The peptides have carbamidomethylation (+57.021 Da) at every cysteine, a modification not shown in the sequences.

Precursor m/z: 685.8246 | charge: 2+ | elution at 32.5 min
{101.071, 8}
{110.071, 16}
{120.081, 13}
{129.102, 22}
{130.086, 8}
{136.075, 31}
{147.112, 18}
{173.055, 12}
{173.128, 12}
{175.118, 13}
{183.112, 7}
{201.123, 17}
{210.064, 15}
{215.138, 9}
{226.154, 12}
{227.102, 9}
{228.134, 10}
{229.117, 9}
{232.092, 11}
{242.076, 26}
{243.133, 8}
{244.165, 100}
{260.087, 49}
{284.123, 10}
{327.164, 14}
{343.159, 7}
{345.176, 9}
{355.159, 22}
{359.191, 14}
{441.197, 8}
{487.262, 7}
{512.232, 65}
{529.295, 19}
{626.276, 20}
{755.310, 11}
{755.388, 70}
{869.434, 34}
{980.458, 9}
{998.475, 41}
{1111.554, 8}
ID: DGSIENPEGIDPK
ID confidence: secure
Mods: none | Theoretical neutral mass: 1369.6361 Da | Precursor error: -1.1 ppm | Matched intensity: 77% | Bonds covered: 9 of 12 | Neutral mass: 1369.635 Da | Order not shown by the fragments: D1-G2, P7-E8, G9-I10
Marked peaks:
{101.071, 8} "n/a"
{110.071, 16} "n/a"
{120.081, 13} "n/a"
{129.102, 22} "y_1-H2O"
{130.086, 8} "y_1-NH3"
{136.075, 31} "n/a"
{147.112, 18} "y_1"
{173.055, 12} "b_2"
{173.128, 12} "int SI-CO"
{175.118, 13} "n/a"
{183.112, 7} "int SI-H2O"
{201.123, 17} "int SI"
{210.064, 15} "n/a"
{215.138, 9} "int IE-CO"
{226.154, 12} "y_2-H2O"
{227.102, 9} "int PE"
{228.134, 10} "n/a"
{229.117, 9} "int ID"
{232.092, 11} "a_3"
{242.076, 26} "b_3-H2O"
{243.133, 8} "int IE"
{244.165, 100} "y_2"
{260.087, 49} "b_3"
{284.123, 10} "int PEG"
{327.164, 14} "n/a"
{343.159, 7} "n/a"
{345.176, 9} "n/a"
{355.159, 22} "b_4-H2O"
{359.191, 14} "y_3"
{441.197, 8} "n/a"
{487.262, 7} "n/a"
{512.232, 65} "int PEGID"
{529.295, 19} "y_5"
{626.276, 20} "n/a"
{755.310, 11} "n/a"
{755.388, 70} "y_7"
{869.434, 34} "y_8"
{980.458, 9} "y_9-H2O"
{998.475, 41} "y_9"
{1111.554, 8} "y_10"

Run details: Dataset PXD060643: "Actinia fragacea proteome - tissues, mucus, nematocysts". The analysed material came from Actinia fragacea. Recorded for this sample: extract: SDT buffer protein extract, trypsin digest. The proteins had been digested by trypsin. Tandem mass spectra were obtained on Q Exactive HF.